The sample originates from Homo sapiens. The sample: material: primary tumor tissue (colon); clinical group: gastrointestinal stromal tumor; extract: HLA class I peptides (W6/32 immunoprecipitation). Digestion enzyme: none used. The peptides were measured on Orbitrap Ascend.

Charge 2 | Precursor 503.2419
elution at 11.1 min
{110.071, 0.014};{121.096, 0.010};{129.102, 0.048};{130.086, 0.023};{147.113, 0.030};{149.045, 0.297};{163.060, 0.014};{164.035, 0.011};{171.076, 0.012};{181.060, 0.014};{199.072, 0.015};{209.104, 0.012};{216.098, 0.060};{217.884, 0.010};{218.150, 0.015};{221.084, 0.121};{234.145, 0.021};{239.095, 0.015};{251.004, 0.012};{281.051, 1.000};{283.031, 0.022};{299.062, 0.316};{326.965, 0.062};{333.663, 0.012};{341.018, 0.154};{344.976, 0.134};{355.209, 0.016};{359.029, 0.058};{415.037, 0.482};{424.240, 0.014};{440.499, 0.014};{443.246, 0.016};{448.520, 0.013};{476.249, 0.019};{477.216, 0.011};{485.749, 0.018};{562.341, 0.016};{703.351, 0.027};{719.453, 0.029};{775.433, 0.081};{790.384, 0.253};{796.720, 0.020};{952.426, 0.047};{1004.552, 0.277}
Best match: SQSNSFHAK
Chance of being right: 90%
Not ruled out: none in contention
Formula: C42H64N14O15
Monoisotopic mass: 1004.4676 Da
Mass error: +1.7 ppm
Measured neutral mass: 1004.469 Da
Order not fixed by the main ion series: S1-Q2, N4-F6
Assigned peaks: y7+ = 790.384; b2+ = 216.098; y1-H2O+ = 129.102; y1+ = 147.113; y6+ = 703.351; y1-NH3+ = 130.086; y3+ = 355.209; b2-NH3+ = 199.072; y2+ = 218.150; H immonium = 110.071